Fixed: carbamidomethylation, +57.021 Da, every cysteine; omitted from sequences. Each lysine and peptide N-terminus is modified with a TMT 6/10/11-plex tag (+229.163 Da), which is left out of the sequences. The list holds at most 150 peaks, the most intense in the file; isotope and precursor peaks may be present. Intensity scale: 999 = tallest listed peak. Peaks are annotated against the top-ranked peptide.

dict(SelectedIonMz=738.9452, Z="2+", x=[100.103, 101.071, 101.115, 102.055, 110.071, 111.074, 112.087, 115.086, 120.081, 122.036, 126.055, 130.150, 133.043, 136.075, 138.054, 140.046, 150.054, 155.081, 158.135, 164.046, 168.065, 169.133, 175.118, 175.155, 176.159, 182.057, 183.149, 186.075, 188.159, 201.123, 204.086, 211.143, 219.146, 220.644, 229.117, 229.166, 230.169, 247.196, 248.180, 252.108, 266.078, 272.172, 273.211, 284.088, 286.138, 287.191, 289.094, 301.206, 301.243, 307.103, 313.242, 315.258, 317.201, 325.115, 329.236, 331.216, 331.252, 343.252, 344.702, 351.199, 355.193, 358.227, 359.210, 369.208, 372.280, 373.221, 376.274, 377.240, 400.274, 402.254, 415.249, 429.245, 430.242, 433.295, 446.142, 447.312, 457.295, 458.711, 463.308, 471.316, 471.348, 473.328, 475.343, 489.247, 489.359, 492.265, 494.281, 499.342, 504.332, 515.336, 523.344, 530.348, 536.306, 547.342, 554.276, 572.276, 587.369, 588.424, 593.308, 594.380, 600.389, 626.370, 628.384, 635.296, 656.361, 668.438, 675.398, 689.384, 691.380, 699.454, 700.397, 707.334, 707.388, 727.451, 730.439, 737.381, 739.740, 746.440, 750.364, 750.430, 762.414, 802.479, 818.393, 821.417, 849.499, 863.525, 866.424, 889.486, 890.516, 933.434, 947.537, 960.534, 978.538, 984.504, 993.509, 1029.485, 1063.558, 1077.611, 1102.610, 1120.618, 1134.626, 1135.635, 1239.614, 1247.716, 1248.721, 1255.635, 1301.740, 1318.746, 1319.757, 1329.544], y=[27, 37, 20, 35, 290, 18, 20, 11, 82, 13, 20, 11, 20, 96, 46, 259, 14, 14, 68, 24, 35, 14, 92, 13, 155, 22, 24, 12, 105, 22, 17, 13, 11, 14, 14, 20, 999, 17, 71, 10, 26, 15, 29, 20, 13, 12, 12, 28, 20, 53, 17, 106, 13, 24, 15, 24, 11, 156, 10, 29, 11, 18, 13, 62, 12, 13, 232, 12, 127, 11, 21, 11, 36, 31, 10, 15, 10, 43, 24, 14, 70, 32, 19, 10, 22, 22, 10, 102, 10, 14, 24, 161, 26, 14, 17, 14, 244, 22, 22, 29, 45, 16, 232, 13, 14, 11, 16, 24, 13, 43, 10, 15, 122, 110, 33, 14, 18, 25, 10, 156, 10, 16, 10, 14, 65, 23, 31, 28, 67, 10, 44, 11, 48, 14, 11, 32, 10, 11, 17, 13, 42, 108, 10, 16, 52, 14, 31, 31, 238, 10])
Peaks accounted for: 376.274 y1, 433.295 y2, 530.348 y3, 587.369 y4, 750.430 y5, 849.499 y6, 978.538 y7, 1077.611 y8, 1134.626 y9, 343.252 b1, 400.274 b2, 499.342 b3, 628.384 b4, 727.451 b5, 890.516 b6, 947.537 b7, 315.258 a1, 372.280 a2, 471.348 a3, 600.389 a4, 699.454 a5, 286.138 internal GVQ(+0.98), 136.075 imm Y, 230.169 cleaved tag
Matches:
1. LGVQ(+0.98)VYGPGK (99%)
Elemental formula: C63[13C]8H115N13[15N]2O18
Theoretical neutral mass: 1475.8754 Da
Explained intensity: 46%
Backbone bonds with an ion: 9 of 9
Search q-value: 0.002
Species: Nematostella vectensis
Observed mass: 1475.876 Da

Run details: Sample species: Nematostella vectensis. Experimental condition: material: decellularized mesoglea (extracellular matrix). Protease for the digest: trypsin. Instrument: Q Exactive.